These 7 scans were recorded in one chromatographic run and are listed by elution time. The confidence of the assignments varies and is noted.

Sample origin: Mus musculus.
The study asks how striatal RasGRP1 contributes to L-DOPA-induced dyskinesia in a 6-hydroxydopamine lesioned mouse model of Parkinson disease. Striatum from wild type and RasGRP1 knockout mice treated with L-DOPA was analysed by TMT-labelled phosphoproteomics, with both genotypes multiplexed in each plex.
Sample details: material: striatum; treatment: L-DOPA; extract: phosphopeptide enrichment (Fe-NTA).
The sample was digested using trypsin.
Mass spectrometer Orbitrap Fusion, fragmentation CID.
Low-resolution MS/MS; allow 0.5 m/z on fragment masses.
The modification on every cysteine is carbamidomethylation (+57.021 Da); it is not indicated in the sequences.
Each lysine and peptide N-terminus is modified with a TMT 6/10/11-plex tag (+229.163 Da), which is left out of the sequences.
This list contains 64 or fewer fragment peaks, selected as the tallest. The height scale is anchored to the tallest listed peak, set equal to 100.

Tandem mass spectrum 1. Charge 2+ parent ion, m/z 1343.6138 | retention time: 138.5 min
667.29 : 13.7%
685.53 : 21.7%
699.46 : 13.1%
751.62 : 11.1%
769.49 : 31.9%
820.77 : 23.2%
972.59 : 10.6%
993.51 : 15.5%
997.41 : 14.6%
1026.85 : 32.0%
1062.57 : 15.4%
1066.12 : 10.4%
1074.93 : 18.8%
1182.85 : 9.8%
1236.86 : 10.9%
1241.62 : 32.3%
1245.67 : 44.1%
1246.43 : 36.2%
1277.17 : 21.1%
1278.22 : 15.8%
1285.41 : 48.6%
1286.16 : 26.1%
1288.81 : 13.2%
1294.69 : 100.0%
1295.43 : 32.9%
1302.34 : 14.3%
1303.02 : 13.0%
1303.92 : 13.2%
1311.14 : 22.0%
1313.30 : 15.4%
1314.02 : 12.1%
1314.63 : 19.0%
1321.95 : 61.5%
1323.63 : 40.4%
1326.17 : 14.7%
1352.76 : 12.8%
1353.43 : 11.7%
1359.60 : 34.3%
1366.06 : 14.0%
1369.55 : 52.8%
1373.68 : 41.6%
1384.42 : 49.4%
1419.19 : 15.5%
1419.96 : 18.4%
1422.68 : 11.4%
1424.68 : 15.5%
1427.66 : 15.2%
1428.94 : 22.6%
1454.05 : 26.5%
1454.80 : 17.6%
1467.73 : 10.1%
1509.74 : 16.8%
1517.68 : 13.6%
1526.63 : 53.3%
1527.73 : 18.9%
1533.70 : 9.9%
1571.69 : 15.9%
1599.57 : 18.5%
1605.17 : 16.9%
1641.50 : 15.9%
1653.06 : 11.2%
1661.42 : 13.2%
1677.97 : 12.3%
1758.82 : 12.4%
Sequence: DVATS(+79.97)PIS(+79.97)PTENNTTPPDALTR (confidence 45%); else DVAT(+79.97)SPIS(+79.97)PTENNTTPPDALTR (confidence 10%)
Annotated peaks (first sequence): 685.53 = b5-H3PO4 | 769.49 = y7 | 993.51 = b7 | 1062.57 = b8-H3PO4 | 1294.69 = parent-H3PO4^2 | 1509.74 = y14-NH3 | 1526.63 = y14 | 1527.73 = y14 13C

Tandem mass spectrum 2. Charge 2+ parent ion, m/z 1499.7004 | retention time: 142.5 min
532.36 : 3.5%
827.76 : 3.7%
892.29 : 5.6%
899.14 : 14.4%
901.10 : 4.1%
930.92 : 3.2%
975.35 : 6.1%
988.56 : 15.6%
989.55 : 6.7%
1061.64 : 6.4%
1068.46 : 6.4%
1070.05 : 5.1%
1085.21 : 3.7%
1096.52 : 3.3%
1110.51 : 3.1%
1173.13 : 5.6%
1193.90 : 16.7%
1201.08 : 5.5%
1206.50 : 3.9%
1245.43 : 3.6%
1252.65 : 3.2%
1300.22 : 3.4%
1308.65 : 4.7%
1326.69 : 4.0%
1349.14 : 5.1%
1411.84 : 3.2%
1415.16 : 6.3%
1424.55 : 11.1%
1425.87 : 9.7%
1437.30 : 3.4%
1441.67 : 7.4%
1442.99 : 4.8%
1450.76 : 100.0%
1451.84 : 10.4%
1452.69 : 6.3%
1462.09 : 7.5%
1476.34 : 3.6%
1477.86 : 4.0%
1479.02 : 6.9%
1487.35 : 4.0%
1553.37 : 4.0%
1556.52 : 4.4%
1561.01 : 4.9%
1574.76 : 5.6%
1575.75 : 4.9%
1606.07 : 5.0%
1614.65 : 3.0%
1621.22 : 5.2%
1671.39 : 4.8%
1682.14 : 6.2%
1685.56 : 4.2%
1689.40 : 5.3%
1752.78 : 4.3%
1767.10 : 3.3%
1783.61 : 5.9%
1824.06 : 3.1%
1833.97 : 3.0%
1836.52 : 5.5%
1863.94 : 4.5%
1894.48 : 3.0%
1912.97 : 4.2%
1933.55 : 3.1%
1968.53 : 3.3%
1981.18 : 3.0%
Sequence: TVS(+79.97)VEGDAPGSDLSTAVDSPGSQPPYR (confidence 60%); else T(+79.97)VSVEGDAPGSDLSTAVDSPGSQPPYR (confidence 25%)
Annotated peaks (first sequence): 532.36 = y4 | 899.14 = b7-H3PO4 or b16^2 | 988.56 = y9 | 989.55 = y9 13C | 1068.46 = b8 | 1326.69 = b12-H3PO4 | 1424.55 = b12 | 1450.76 = parent-H3PO4^2 | 1574.76 = y15 | 1575.75 = y15 13C | 1833.97 = y18

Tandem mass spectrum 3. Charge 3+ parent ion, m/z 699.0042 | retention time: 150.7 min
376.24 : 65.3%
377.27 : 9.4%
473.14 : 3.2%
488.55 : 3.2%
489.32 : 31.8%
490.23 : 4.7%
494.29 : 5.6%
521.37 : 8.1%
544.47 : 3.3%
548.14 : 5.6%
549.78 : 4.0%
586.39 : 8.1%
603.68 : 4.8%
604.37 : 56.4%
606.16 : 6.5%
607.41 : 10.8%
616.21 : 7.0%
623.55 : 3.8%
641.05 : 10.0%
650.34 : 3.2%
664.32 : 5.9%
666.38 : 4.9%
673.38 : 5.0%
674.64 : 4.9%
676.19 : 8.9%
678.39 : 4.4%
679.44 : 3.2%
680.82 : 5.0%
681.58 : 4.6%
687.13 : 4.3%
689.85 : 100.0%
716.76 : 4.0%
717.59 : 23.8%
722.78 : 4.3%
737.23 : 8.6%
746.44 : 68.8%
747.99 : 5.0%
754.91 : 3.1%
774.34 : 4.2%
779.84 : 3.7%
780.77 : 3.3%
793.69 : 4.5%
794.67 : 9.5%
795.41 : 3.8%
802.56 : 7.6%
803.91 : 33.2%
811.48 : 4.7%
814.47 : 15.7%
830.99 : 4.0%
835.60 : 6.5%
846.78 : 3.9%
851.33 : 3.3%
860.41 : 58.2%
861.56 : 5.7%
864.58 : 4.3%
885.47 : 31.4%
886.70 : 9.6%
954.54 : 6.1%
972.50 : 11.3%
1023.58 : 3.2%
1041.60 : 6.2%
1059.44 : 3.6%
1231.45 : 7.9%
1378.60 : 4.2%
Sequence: SNS(+79.97)SEASSGDFLDLK (confidence 55%); else SNSS(+79.97)EASSGDFLDLK (confidence 30%); else S(+79.97)NSSEASSGDFLDLK (confidence 15%)
Annotated peaks (first sequence): 376.24 = y1 | 377.27 = y1 13C | 489.32 = y2 | 490.23 = y2 13C | 521.37 = b8-H2O^2 | 586.39 = y3-H2O | 604.37 = y3 | 606.16 = y9^2 | 607.41 = b10-H2O^2 | 641.05 = b11-H3PO4^2 | 689.85 = b11^2 | 717.59 = y4 | 737.23 = b12-H2O^2 | 746.44 = b12^2 | 754.91 = b13-H3PO4^2 | 794.67 = b13-H2O^2 | 803.91 = b13^2 | 811.48 = b14-H3PO4^2 | 814.47 = b5 | 860.41 = b14^2 | 864.58 = y5 | 885.47 = b6 | 972.50 = b7 | 1059.44 = b8 | 1231.45 = b10 | 1378.60 = b11

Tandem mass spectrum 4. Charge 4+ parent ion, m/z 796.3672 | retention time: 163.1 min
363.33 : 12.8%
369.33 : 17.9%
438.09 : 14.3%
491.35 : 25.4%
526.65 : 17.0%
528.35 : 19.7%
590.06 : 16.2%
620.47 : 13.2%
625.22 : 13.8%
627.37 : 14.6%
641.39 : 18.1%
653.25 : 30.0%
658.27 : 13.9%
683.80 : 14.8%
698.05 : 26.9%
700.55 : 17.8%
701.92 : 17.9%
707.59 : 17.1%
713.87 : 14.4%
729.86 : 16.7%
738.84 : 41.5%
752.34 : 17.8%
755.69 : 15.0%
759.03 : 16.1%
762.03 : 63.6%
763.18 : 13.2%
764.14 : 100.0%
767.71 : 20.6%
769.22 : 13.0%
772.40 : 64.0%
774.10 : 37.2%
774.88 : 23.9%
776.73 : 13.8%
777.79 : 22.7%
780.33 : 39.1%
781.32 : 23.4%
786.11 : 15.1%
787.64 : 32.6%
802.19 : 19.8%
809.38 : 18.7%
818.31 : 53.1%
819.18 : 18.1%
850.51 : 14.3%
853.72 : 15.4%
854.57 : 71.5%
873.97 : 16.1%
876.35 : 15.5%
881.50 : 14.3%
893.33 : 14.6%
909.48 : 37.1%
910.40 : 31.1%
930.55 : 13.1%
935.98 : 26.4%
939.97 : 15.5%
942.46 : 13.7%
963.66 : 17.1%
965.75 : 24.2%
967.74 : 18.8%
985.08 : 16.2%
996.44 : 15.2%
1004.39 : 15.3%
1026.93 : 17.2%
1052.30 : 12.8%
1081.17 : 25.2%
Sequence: LPS(+79.97)VSDENENQLAGDGPAGLTTSEGAMGR (confidence 45%); else LPSVS(+79.97)DENENQLAGDGPAGLTTSEGAMGR (confidence 40%)
Annotated peaks (first sequence): 363.33 = y3 | 491.35 = y5 | 620.47 = y6 | 738.84 = y16^2 | 762.03 = b11^2 | 774.10 = y17^2 | 909.48 = y9 | 939.97 = b15^2 | 1081.17 = b19^2

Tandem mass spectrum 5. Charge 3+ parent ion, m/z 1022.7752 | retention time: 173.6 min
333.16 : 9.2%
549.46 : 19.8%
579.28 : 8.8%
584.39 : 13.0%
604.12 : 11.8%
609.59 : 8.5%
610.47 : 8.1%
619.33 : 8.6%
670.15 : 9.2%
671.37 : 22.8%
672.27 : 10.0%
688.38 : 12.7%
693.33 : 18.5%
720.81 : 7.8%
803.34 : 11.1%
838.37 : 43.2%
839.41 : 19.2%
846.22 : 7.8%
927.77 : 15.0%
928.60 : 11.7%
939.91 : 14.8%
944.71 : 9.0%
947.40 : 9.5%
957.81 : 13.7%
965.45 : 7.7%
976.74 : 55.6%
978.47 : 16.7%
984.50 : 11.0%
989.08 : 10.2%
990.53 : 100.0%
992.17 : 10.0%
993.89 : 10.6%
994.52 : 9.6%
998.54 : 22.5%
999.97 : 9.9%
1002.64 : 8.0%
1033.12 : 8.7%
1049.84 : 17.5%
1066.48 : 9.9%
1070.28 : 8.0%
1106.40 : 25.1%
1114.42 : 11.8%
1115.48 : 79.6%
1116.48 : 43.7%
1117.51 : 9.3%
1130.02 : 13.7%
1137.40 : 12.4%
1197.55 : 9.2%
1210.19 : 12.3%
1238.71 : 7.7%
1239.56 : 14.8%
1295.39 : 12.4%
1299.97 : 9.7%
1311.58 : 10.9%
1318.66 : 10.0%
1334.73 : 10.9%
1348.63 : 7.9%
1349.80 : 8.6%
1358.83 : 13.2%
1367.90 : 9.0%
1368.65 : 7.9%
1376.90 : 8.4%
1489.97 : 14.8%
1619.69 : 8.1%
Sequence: GPPEGSETMPYIDES(+79.97)PTMS(+79.97)PQLSAR (confidence 85%)
Modified residues: phosphorylation on S15 and phosphorylation on S19
Stretches of unproven order: G1-T8, P10-Y11, I12-E14, P20-L22, S23-R25
Annotated peaks: 333.16 = y3 | 584.39 = y10^2 | 671.37 = y6 | 672.27 = y6 13C | 838.37 = y7 | 839.41 = y7 13C | 846.22 = y14^2 | 927.77 = y15^2 or y16-H3PO4^2 | 976.74 = y16^2 | 984.50 = b8 | 990.53 = parent-H3PO4^3 | 1033.12 = y17-H2O^2 | 1049.84 = b17^2 | 1070.28 = y9 | 1115.48 = b9 | 1116.48 = b9 13C | 1318.66 = b22-H3PO4^2 | 1334.73 = y11 | 1367.90 = b22^2

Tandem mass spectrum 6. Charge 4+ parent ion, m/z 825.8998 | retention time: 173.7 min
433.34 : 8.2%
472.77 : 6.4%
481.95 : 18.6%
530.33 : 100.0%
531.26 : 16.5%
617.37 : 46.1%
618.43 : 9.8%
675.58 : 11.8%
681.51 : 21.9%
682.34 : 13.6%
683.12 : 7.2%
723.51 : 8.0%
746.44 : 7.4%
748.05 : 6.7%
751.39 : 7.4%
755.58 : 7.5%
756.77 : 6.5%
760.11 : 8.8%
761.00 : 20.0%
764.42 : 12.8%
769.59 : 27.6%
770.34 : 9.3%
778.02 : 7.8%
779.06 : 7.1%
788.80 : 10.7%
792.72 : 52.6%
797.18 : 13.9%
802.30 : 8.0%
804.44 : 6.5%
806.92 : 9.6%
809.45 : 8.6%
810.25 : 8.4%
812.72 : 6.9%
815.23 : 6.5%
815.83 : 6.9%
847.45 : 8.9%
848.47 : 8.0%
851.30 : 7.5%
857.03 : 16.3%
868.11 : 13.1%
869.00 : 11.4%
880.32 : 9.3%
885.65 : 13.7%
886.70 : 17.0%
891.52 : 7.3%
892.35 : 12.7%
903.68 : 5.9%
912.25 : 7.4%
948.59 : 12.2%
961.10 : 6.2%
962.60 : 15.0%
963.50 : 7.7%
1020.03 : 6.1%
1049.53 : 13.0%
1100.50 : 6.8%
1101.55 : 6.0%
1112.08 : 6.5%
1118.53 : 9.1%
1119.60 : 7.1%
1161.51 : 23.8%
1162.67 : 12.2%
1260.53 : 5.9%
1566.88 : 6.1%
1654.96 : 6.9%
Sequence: GYSYFTGSSPPLSPST(+79.97)PSESPTFSPGK (confidence 30%); else GYSYFTGSS(+79.97)PPLSPSTPSESPTFSPGK (confidence 20%); else GYSYFTGSSPPLS(+79.97)PSTPSESPTFSPGK (confidence 15%); else GYSYFTGS(+79.97)SPPLSPSTPSESPTFSPGK (confidence 5%)
Annotated peaks (first sequence): 433.34 = y2 or y6^2 | 481.95 = y7^2 | 530.33 = y3 | 531.26 = y3 13C | 617.37 = y4 | 618.43 = y4 13C | 723.51 = y12-H3PO4^2 | 746.44 = y5-H2O | 764.42 = y5 | 806.92 = y13-H2O^2 | 815.83 = y13^2 | 847.45 = b5 | 948.59 = b6 | 961.10 = b16-H2O^2 | 962.60 = y7 | 963.50 = y7 13C | 1049.53 = y8

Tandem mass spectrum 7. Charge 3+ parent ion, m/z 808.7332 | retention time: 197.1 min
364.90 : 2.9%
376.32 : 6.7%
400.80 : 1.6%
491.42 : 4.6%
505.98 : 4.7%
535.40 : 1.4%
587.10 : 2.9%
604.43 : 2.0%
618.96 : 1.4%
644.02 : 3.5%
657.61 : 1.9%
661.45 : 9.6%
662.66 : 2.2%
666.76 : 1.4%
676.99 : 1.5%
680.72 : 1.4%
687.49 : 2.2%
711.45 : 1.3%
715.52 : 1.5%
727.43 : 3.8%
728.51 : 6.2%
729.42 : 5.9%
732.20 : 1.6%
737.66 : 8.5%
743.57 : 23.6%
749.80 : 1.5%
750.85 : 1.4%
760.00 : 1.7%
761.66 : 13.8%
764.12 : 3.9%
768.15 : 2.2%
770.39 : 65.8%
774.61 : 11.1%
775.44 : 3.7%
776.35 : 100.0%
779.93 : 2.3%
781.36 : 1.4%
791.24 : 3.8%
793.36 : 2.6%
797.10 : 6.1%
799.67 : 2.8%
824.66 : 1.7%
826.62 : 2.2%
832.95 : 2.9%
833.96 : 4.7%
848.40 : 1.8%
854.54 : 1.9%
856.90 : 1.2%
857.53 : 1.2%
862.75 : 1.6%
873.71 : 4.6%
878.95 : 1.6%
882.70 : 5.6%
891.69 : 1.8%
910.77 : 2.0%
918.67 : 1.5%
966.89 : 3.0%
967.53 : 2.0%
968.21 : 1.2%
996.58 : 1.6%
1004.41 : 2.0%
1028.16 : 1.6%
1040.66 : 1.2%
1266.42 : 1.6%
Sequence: S(+79.97)LS(+79.97)TSGESLYHVLGLDK (confidence 25%); else SLS(+79.97)TS(+79.97)GESLYHVLGLDK (confidence 15%); else S(+79.97)LSTS(+79.97)GESLYHVLGLDK (confidence 10%); else SLS(+79.97)T(+79.97)SGESLYHVLGLDK (confidence 10%)
Annotated peaks (first sequence): 376.32 = y1 | 491.42 = y2 | 505.98 = y7^2 | 644.02 = y9^2 | 661.45 = y4 | 687.49 = y10^2 | 727.43 = b11-H3PO4^2 | 774.61 = y5 | 775.44 = y5 13C | 776.35 = parent-H3PO4^3 | 873.71 = y6 | 882.70 = b13^2